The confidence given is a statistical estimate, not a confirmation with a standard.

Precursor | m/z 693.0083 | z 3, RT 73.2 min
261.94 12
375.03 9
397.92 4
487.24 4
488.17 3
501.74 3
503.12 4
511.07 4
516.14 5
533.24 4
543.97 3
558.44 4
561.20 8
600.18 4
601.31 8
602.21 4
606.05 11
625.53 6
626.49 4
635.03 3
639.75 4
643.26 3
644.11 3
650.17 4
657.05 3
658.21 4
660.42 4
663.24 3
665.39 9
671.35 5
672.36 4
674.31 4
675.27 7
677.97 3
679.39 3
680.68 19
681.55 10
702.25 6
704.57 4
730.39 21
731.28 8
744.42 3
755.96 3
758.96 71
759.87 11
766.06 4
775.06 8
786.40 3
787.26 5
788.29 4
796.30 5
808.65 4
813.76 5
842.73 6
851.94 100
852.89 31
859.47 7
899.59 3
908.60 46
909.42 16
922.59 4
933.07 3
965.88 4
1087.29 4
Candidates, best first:
  FNIWGGSLSLGHPFGATGCR (99%)
Calculated mass: 2076.0000 Da; Mass error: +1.5 ppm; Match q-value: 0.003; Precursor neutral mass: 2076.003 Da
Fragment annotation:
* 261.94 = b2
* 375.03 = b3
* 501.74 = y10++
* 561.20 = b4
* 606.05 = y18+++
* 675.27 = b6
* 730.39 = y15++
* 758.96 = y16++
* 851.94 = y17++
* 908.60 = y18++

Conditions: Protein digestion was performed with trypsin. Precursor fragmentation: CID. Fragment masses are of low resolution, good to about 0.5 m/z.